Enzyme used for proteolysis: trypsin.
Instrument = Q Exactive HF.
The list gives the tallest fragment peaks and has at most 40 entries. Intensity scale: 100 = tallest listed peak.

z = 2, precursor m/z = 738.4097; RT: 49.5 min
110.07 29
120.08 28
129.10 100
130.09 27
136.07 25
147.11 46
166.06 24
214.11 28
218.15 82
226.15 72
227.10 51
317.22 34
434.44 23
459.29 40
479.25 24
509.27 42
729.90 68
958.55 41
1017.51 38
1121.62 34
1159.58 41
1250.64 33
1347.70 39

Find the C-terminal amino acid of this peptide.
Lysine [K].

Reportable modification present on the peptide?
No modifications to list.

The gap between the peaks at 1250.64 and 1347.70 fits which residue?
Observed 97.06, residue mass 97.05, matched to proline (P).

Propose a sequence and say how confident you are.
1. KPEYASLIDAAVAK, probability 0.99

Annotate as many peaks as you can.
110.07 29 unknown
120.08 28 unknown
129.10 100 y(1)-H2O
130.09 27 y(1)-NH3
136.07 25 Imm-Y
147.11 46 y(1)
166.06 24 unknown
214.11 28 unknown
218.15 82 y(2)
226.15 72 b(2)
227.10 51 PE internal
317.22 34 y(3)
434.44 23 unknown
459.29 40 y(5)
479.25 24 unknown
509.27 42 b(9)(2+)
729.90 68 prec-NH3(2+)
958.55 41 y(10)
1017.51 38 b(9)
1121.62 34 y(11)
1159.58 41 b(11)
1250.64 33 y(12)
1347.70 39 y(13)

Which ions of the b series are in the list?
b2, b9 and b11.

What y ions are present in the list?
y1, y2, y3, y5, y10, y11, y12 and y13.